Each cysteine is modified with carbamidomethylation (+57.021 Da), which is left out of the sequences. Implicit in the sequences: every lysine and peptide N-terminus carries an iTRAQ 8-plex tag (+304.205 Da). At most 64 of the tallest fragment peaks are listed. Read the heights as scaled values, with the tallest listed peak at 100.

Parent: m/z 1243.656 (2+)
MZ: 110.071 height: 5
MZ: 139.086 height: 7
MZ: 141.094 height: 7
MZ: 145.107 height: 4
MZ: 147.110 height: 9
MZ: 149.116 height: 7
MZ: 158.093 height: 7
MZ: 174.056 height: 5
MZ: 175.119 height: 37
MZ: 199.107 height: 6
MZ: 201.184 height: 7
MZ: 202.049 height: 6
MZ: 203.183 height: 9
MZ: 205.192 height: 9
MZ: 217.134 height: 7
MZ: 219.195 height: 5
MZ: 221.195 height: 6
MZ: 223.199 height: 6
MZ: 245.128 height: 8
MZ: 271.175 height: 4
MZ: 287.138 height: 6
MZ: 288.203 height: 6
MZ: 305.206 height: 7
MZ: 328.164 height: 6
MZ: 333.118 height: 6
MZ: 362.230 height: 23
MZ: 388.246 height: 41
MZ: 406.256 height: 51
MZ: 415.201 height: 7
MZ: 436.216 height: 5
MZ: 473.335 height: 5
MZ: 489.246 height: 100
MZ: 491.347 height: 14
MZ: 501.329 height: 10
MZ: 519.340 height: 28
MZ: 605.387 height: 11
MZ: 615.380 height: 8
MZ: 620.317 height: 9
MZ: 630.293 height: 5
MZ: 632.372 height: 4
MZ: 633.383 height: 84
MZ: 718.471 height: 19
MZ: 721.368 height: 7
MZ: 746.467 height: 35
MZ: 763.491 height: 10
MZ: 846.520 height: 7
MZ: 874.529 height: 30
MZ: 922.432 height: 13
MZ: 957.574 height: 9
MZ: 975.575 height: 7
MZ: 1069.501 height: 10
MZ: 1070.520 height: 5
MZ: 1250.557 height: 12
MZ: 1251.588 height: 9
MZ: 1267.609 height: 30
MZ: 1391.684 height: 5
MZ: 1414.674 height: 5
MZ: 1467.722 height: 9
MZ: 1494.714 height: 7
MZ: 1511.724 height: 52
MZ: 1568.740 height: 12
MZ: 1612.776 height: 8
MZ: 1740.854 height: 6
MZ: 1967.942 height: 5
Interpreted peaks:
175.119  y1
288.203  y2
620.317  y5
721.368  y6
922.432  y9
1069.501  y10
1267.609  y12
1414.674  y13
1511.724  y14
1612.776  y15
1740.854  y16
1967.942  y18
406.256  b1
519.340  b2
633.383  b3
746.467  b4
874.529  b5
975.575  b6
158.093  y1-NH3
271.175  y2-NH3
489.246  y3-NH3
1250.557  y12-NH3
1494.714  y14-NH3
501.329  b2-H2O
615.380  b3-H2O
957.574  b6-H2O
491.347  a2
605.387  a3
718.471  a4
199.107  internal-TP
217.134  internal-PF-CO
245.128  internal-PF
333.118  internal-GGW[Dioxidation]
Interpretation: TLNLQTPFPTFGGSTGGW[Dioxidation]LR (prob. 85%)
Modifications: dioxidation on W18; Matched intensity: 72%; Bonds covered: 14 of 19; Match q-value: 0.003; Order not fixed by the main ion series: P9-T10, G12-S14, G16-W18

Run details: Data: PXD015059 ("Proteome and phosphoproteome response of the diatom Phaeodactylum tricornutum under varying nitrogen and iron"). Source species: Phaeodactylum tricornutum. The sample: material: cells. Digestion enzyme: trypsin. The instrument was LTQ Orbitrap Velos.